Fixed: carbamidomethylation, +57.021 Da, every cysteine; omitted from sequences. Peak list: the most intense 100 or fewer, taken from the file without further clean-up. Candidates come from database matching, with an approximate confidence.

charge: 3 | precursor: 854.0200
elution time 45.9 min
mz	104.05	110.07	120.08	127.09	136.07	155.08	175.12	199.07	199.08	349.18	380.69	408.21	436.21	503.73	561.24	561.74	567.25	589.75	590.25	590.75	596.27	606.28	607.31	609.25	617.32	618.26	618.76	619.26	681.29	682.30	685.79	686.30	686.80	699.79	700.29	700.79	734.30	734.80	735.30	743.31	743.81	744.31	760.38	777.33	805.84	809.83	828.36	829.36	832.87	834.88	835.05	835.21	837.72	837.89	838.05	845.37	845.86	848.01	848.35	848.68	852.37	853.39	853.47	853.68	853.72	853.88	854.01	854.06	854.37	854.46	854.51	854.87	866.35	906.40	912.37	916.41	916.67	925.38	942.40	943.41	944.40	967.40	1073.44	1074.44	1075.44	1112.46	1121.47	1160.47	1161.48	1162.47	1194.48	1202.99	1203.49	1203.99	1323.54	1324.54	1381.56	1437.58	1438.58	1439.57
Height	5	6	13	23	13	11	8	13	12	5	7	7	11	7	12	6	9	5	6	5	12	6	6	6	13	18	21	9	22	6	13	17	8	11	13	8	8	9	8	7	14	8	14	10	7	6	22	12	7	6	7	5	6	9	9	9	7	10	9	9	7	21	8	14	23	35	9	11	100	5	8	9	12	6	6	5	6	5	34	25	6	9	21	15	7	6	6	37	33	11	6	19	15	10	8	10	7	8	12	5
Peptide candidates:
  GPPSRGGHM(ox)DDGGYSMNFNMSSSR	0.90
Calculated mass: 2559.0325 Da; Precursor error: +2.2 ppm
Fragment ions: [(1160.47, "y10"), (942.40, "y8"), (1161.48, "y10 13C"), (943.41, "y8 13C"), (127.09, "a2"), (681.29, "y6"), (828.36, "y7"), (1073.44, "y9"), (1074.44, "y9 13C"), (120.08, "F immonium"), (136.07, "Y immonium"), (1438.58, "y13 13C"), (829.36, "y7 13C"), (155.08, "b2"), (436.21, "y4"), (1162.47, "y10 13C2"), (848.01, "parent-18^3"), (1324.54, "y11 13C"), (848.68, "parent-18^3 13C2"), (567.25, "y5"), (854.01, "parent^3"), (848.35, "parent-18^3 13C"), (1323.54, "y11"), (175.12, "y1"), (1437.58, "y13"), (1075.44, "y9 13C2"), (1194.48, "y22-18^2"), (682.30, "y6 13C"), (944.40, "y8 13C2"), (110.07, "H immonium"), (349.18, "y3"), (104.05, "M immonium"), (925.38, "y8-17")]

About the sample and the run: The sample was prepared from Homo sapiens. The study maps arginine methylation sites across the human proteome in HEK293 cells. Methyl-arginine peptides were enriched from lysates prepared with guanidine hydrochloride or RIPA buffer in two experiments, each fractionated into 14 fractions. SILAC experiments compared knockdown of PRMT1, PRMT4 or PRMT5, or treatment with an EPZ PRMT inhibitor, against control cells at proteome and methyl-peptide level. The sample: strain: HEK293; material: cells; method: SILAC labelling; fraction: 06. Peptides were generated by digestion with trypsin. The data were collected using HCD fragmentation.